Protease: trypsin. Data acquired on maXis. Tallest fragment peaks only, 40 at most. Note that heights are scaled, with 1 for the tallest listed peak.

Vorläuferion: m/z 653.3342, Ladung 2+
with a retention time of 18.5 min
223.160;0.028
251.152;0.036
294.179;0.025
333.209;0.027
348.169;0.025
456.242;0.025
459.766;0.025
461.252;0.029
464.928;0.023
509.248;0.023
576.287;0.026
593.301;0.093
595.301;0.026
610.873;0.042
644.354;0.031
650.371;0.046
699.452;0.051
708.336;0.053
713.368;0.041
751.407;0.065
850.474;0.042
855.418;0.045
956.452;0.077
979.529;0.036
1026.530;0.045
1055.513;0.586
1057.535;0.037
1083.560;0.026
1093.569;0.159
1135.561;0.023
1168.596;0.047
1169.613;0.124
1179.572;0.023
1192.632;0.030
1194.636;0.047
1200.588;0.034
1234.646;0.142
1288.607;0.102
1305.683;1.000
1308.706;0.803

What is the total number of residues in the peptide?
The peptide is 11 residues long.

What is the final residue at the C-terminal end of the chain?
K, that is, lysine.

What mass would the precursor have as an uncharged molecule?
The m/z less the proton mass (1.00728), all multiplied by 2, is 1304.654 Da.

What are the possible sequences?
1. HIVTFDGQNFK 99%

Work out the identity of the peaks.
{"b2": 251.152, "y2": 294.179, "y5-NH3": 576.287, "y5": 593.301, "y6": 708.336, "b6": 713.368, "y8": 956.452, "y9": 1055.513, "y10": 1168.596}

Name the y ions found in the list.
y2, y5, y6, y8, y9 and y10.

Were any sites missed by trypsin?
Count: 0.

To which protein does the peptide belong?
von Willebrand factor (VWF, P04275), residues 1957 to 1967.